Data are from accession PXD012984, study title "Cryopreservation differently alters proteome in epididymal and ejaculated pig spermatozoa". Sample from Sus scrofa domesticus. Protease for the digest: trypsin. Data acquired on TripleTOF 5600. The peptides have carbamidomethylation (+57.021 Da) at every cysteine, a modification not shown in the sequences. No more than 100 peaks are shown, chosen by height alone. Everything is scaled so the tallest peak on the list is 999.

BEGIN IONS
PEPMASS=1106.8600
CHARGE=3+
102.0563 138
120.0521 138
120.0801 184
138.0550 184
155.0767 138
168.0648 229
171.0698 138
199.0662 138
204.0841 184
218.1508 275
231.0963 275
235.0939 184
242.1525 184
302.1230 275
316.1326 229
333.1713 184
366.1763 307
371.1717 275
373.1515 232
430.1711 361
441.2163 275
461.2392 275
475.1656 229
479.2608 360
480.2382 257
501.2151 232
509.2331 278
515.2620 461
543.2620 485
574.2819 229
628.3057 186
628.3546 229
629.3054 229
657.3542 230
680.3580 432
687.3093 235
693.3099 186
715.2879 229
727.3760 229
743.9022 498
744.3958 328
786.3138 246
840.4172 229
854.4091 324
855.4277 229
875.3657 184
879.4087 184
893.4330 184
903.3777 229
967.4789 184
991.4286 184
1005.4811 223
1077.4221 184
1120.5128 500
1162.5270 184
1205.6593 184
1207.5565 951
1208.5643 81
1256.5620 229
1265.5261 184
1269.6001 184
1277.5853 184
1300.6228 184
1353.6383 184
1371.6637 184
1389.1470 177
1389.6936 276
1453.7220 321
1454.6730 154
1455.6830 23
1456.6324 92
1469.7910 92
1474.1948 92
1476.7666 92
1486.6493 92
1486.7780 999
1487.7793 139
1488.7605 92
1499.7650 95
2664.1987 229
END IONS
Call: GPM(ox)AGILAYTEDEVVSTDFVSDTHSSIFDAK
Match probability: 90%
Mods: oxidation on M3 | Matched intensity: 33% | Measured neutral mass: 3317.558 Da
Fragment assignments: [(120.0801, "imm(F)"), (218.1508, "y2"), (316.1326, "int PM(ox)A"), (333.1713, "y3"), (366.1763, "b5-CH4SO"), (373.1515, "b4"), (430.1711, "b5"), (475.1656, "int TEDE"), (479.2608, "b6-CH4SO"), (480.2382, "y4"), (515.2620, "a6"), (543.2620, "b6"), (680.3580, "y6"), (727.3760, "b8"), (1005.4811, "y9"), (1120.5128, "b11"), (1207.5565, "y11"), (1208.5643, "y11 13C"), (1453.7220, "y13")]